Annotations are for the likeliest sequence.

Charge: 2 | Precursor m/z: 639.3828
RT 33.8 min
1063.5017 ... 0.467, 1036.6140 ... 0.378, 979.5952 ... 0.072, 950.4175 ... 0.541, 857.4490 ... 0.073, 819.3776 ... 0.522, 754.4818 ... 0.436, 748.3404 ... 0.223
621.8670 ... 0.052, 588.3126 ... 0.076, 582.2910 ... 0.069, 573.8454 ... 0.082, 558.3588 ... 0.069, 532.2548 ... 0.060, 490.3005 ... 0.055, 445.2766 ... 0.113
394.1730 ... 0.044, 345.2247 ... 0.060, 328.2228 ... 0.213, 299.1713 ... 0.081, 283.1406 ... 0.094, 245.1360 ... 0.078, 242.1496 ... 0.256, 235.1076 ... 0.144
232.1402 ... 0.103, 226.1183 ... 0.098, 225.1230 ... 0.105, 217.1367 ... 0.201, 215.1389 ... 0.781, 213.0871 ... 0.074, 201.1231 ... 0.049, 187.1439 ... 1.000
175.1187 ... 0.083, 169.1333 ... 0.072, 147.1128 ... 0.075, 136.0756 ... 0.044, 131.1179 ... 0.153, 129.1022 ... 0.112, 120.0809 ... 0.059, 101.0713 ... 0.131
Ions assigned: 147.1128 y1 +K | 445.2766 y4 +GQI | 558.3588 y5 +I | 754.4818 y7 +PV | 979.5952 y9 +PQ | 490.3005 y9++ | 1036.6140 y10 +G | 242.1496 b2 +IQ | 299.1713 b3 +G | 129.1022 y1-H2O | 225.1230 b2-NH3 | 283.1406 internal-QGP | 101.0713 immonium Q
Peptide matches:
1) IQGPQPVIGQIK | 99%
Modified residues: none
Calculated mass: 1276.7503 Da
Share of listed intensity explained: 27%
Backbone bonds with an ion: 6 of 11
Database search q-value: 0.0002
Protein's organism: Psylliodes chrysocephalus
Measured neutral mass: 1276.751 Da
Probable second peptide in the scan: TIIMAC[Carbamidomethyl]NEIGR/2 at m/z 639.32, with 175.1187 y1 | 215.1389 b2 | 232.1402 y2 | 328.2228 b3 | 345.2247 y3 | 588.3126 y5 | 748.3404 y6 | 819.3776 y7 | 950.4175 y8 | 1063.5017 y9

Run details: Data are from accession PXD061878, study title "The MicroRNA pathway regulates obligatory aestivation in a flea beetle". Organism of origin: Psylliodes chrysocephalus. Experimental condition: material: whole body, adult females (pool of 4). Enzyme used for proteolysis: trypsin. Setup: Q Exactive, HCD.